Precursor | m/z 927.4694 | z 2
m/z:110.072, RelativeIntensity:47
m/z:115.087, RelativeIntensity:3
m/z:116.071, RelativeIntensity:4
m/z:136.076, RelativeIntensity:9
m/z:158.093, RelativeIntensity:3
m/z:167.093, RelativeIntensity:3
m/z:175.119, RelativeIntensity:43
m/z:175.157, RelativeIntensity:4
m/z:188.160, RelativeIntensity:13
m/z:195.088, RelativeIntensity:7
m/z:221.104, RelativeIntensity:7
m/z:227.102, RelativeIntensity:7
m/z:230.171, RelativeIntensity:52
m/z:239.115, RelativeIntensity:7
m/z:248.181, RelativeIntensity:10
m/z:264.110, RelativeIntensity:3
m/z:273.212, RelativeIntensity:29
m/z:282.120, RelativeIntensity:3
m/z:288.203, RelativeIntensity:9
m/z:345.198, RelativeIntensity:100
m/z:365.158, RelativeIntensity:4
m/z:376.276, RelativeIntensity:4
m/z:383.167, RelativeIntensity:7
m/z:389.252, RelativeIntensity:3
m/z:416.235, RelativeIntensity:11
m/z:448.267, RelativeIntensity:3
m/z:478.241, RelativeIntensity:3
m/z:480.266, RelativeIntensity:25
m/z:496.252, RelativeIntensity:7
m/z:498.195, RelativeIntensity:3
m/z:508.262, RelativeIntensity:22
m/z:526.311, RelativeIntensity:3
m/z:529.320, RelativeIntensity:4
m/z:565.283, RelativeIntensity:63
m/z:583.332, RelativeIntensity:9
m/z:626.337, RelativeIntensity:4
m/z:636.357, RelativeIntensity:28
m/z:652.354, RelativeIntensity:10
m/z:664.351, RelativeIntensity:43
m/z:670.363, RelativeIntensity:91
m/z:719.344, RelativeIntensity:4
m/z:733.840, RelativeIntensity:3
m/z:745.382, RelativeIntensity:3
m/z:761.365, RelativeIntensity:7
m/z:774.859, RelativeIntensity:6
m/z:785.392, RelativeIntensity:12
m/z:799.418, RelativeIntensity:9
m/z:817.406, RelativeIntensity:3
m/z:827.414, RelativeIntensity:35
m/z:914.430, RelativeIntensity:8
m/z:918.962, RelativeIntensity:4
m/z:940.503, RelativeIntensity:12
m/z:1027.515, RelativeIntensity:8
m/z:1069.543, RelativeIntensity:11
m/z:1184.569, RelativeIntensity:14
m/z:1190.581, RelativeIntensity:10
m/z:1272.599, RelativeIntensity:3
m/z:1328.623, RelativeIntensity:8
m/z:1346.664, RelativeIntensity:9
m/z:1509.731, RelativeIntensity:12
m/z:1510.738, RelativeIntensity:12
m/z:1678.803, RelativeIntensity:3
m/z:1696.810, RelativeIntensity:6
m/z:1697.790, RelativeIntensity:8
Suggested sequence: (tmt)-DYGVYLEDSGHTLR (prob. 99%)
PTMs: a TMT 6/10/11-plex tag on the N-terminus | Elemental formula: C79[13C]4H125N20[15N]O27 | Theoretical neutral mass: 1852.9158 Da | Precursor error: +4.5 ppm | Explained intensity: 84% | Bonds covered: 13 of 13 | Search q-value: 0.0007 | Protein: Peroxiredoxin-4 (Prdx4, O08807) | Order not shown by the fragments: none
Assigned peaks: 175.119 -> y1, 288.203 -> y2, 389.252 -> y3, 526.311 -> y4, 583.332 -> y5, 670.363 -> y6, 785.392 -> y7, 914.430 -> y8, 1027.515 -> y9, 1190.581 -> y10, 1346.664 -> y12, 1509.731 -> y13, 345.198 -> b1, 508.262 -> b2, 565.283 -> b3, 664.351 -> b4, 827.414 -> b5, 940.503 -> b6, 1069.543 -> b7, 1184.569 -> b8, 1328.623 -> b10, 158.093 -> y1-NH3, 652.354 -> y6-H2O, 774.859 -> b12-H2O++, 480.266 -> a2, 636.357 -> a4, 799.418 -> a5, 918.962 -> precursor-NH3++, 167.093 -> int GH-CO, 195.088 -> int GH, 221.104 -> int HT-H2O, 239.115 -> int HT, 264.110 -> int SGH-H2O, 282.120 -> int SGH, 383.167 -> int SGHT, 110.072 -> immonium H, 136.076 -> immonium Y, 230.171 -> whole tag, 1510.738 -> y13 13C

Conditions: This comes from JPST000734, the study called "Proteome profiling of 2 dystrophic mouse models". The sample material stems from Mus musculus. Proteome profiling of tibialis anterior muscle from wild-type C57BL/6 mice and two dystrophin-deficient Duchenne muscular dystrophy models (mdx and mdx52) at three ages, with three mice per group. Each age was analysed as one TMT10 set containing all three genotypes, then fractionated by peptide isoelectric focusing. Sample conditions: strain: C57BL/6 background; material: tibialis anterior muscle; health: mixed: healthy and Duchenne muscular dystrophy models; multiplexed genotypes: wild type, mdx, mdx52 (3 mice each); fraction: IEF fraction 41. Proteolysis was carried out with trypsin. Spectra from Q Exactive, fragmentation method HCD.